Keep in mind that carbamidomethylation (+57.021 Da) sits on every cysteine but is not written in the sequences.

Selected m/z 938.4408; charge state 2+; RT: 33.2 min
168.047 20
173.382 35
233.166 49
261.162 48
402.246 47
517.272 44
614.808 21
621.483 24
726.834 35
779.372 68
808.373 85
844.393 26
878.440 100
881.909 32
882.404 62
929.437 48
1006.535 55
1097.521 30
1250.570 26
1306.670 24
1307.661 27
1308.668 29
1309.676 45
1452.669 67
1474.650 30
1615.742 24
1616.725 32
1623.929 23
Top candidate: LFYSDEDKVFDDGGLR
Match probability: 0.99
Modified residues: none
Elemental formula: C84H122N20O29
Monoisotopic mass: 1874.8687 Da
Precursor mass error: -0.9 ppm
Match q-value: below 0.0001
From protein: Putative glycosyltransferase EpsE (epsE2, A0A0D8FY87)
Location: 308-323
Taxon: Ferrimicrobium acidiphilum
Neutral mass: 1874.867 Da
Order not shown by the fragments: S4-D7, F10-D11, G13-R16
Ions assigned:
a2	233.166
b2	261.162
y4	402.246
y5	517.272
y13++	726.834
y7	779.372
y14++	808.373
y8	878.440
y15++	881.909
y15++ 13C	882.404
precursor-H2O++	929.437
y9	1006.535
b9	1097.521
y13	1452.669
b12	1474.650
y14	1615.742

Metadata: organism=Ferrimicrobium acidiphilum DSM 19497. Experimental condition: strain: DSM 19497; material: cells. The proteins were cleaved with trypsin. Instrument and fragmentation method: Orbitrap Fusion, HCD.